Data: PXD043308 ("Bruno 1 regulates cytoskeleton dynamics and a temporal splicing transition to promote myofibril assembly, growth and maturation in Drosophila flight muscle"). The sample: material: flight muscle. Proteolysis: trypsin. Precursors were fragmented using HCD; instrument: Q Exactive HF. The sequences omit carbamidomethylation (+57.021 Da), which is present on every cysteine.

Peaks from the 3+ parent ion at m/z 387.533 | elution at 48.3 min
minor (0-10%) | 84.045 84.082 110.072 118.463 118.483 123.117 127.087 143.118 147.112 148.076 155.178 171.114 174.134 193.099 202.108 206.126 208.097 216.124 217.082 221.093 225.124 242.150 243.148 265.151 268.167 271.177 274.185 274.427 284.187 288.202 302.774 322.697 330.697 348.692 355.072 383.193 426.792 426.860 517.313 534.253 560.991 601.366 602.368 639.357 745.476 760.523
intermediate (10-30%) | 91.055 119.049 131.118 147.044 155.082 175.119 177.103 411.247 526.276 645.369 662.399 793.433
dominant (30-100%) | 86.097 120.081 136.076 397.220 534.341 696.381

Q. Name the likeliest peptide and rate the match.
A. YGFPGLDHVR (confident)

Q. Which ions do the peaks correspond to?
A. 86.097 -> imm(L/I); 110.072 -> imm(H); 120.081 -> imm(F); 127.087 -> int(PG-28); 136.076 -> imm(Y); 143.118 -> int(GL-28); 155.082 -> int(PG); 171.114 -> int(GL); 175.119 -> y1; 193.099 -> a2; 206.126 -> y3^2; 221.093 -> b2; 265.151 -> y7^3; 268.167 -> int(PGL); 274.185 -> y2; 348.692 -> y6^2; 383.193 -> int(PGLD); 397.220 -> y7^2; 411.247 -> y3; 526.276 -> y4; 639.357 -> y5; 696.381 -> y6; 793.433 -> y7